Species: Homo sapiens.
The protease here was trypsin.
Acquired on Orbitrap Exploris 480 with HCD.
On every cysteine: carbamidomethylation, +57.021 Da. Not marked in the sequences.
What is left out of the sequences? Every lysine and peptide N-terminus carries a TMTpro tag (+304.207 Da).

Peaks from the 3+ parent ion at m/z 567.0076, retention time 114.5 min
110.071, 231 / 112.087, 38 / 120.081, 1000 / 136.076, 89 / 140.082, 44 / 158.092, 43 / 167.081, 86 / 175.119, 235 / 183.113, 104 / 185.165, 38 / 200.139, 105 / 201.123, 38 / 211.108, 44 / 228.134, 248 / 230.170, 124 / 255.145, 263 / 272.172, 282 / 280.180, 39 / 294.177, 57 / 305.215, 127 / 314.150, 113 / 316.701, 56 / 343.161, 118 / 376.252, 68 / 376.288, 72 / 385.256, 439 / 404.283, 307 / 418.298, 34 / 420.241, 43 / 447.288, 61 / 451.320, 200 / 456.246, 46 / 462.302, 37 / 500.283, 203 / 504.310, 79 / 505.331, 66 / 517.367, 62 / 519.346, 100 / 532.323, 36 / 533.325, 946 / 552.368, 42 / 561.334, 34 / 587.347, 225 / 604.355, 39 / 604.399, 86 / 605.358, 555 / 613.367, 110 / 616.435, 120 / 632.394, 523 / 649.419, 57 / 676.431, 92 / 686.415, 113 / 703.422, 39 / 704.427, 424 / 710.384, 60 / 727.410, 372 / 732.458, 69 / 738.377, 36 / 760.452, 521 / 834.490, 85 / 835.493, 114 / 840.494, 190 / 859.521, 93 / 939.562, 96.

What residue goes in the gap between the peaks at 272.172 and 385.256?
The spacing comes out at 113.084. That corresponds to leucine or isoleucine (L/I), residue mass 113.084.

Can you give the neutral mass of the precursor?
Multiplying (m/z − 1.00728) by 3 gives a neutral mass of 1698.001 Da.

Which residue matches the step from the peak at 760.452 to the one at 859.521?
The gap amounts to 99.069; the matching residue is valine (V) at residue mass 99.068.

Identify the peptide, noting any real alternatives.
VEVQVLNIDIPR 99%

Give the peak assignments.
ion	m/z
R-NH3 immonium	112.09
y1-NH3	158.09
y1	175.12
internal VQ-CO	200.14
internal VQ	228.13
y2-NH3	255.15
y2	272.17
cleaved tag	305.22
internal NID	343.16
a1	376.29
y3	385.26
b1	404.28
internal EVQV	456.25
y4	500.28
a2	505.33
b2	533.33
p-NH3^3+	561.33
a3	604.40
y5	613.37
b3	632.39
y6-NH3	710.38
y6	727.41
a4	732.46
b4	760.45
y7	840.49
b5	859.52
y8	939.56

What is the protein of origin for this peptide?
S1 RNA-binding domain-containing protein 1 (SRBD1, Q8N5C6), residues 973 to 984.

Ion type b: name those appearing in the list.
b1, b2, b3, b4 and b5.

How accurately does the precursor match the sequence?
Since the calculated m/z is 567.0073, the error works out to +0.5 ppm.